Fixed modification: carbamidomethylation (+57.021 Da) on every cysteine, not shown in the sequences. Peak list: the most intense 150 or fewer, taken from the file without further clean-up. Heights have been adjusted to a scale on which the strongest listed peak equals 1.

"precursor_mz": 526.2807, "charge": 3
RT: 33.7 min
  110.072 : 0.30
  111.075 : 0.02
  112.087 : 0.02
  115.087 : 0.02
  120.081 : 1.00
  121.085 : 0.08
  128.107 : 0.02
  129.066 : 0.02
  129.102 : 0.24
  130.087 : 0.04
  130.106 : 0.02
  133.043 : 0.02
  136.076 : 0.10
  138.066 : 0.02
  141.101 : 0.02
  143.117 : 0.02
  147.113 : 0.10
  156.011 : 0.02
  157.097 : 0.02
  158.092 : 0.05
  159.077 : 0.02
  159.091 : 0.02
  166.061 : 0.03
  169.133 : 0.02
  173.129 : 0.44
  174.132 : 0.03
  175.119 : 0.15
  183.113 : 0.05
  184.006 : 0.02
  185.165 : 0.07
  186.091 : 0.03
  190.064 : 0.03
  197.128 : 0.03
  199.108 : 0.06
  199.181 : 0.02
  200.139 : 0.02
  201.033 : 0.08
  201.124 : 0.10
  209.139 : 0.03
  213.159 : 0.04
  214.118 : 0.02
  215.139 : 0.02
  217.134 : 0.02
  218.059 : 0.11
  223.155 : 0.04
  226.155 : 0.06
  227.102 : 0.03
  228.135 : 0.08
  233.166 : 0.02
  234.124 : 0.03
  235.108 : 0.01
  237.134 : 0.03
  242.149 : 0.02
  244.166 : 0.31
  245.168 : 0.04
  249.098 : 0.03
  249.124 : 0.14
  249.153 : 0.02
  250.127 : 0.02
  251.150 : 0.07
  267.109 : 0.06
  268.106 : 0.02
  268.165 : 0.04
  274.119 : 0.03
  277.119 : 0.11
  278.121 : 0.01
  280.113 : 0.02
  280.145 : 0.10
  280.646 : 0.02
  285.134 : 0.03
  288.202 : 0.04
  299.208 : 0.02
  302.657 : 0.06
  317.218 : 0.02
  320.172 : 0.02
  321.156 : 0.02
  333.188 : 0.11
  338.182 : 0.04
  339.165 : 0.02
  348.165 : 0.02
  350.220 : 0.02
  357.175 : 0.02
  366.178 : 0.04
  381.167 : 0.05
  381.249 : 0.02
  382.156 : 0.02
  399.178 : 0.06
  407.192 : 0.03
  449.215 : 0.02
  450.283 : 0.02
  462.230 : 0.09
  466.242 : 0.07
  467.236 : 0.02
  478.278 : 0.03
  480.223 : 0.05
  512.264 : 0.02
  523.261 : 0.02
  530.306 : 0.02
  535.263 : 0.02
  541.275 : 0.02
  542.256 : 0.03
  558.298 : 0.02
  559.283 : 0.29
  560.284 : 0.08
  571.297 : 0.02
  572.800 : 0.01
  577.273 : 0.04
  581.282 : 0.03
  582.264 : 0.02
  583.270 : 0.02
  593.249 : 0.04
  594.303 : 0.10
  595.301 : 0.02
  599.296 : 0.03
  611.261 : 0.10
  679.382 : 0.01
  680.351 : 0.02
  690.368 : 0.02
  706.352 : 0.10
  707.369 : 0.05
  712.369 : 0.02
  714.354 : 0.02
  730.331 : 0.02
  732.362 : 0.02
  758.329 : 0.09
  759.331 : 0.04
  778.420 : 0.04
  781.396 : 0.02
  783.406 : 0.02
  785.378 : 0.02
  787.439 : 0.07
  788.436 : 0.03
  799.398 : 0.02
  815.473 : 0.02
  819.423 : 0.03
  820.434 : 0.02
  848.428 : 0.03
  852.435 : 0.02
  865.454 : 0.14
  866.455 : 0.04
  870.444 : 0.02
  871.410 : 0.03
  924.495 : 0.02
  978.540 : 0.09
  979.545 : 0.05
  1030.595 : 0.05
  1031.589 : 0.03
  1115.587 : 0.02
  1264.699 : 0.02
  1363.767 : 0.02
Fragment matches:
- immonium H, 110.072
- immonium H M+1, 111.075
- immonium R-NH3, 112.087
- immonium F, 120.081
- immonium F M+1, 121.085
- immonium Y, 136.076
- y1-NH3, 158.092
- int SA, 159.077
- a2, 173.129
- a2 M+1, 174.132
- y1, 175.119
- b2-H2O, 183.113
- int LN-CO, 200.139
- b2, 201.124
- int HL-CO, 223.155
- int LN, 228.135
- int LQ, 242.149
- int HL, 251.150
- int FH, 285.134
- y2-H2O, 320.172
- y2-NH3, 321.156
- y2, 338.182
- int NFH, 399.178
- y3-NH3, 449.215
- b4, 462.230
- y3, 466.242
- int LNFH, 512.264
- y9 2+, 558.298
- a5, 571.297
- y4-NH3, 577.273
- b5-H2O, 581.282
- b5-NH3, 582.264
- y4, 594.303
- b5, 599.296
- y11-NH3 2+, 680.351
- y5-NH3, 690.368
- b6, 712.369
- y6, 778.420
- b7-H2O, 781.396
- b7, 799.398
- y7-NH3, 848.428
- b8-H2O, 852.435
- y7, 865.454
- y7 M+1, 866.455
- b8, 870.444
- y8, 978.540
- y8 M+1, 979.545
- y9, 1115.587
Best match: SLNFHLSALQQYR (very high, 99%)
Modifications: none
Theoretical neutral mass: 1575.8158 Da
Error: +2.8 ppm
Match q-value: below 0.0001
Protein's organism: Echinococcus multilocularis
Precursor neutral mass: 1575.820 Da
Residues whose order the peaks leave open: S1-L2, N3-F4
Further peaks fit a co-eluting peptide: EHVNMFIFPEGTR/3 at m/z 526.26, with b2 267.109, y3 333.188, b3 366.178, b4 480.223, y5 559.283, b5 611.261, y6 706.352, b6 758.329, b7 871.410

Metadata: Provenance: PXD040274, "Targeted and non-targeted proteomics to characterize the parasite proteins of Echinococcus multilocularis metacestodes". The sample comes from Echinococcus multilocularis. Recorded for this sample: material: metacestode vesicle tissue; method: nanoLC C18, Q Exactive, data-dependent label-free. The proteins were cleaved with trypsin. Fragmentation was carried out by HCD.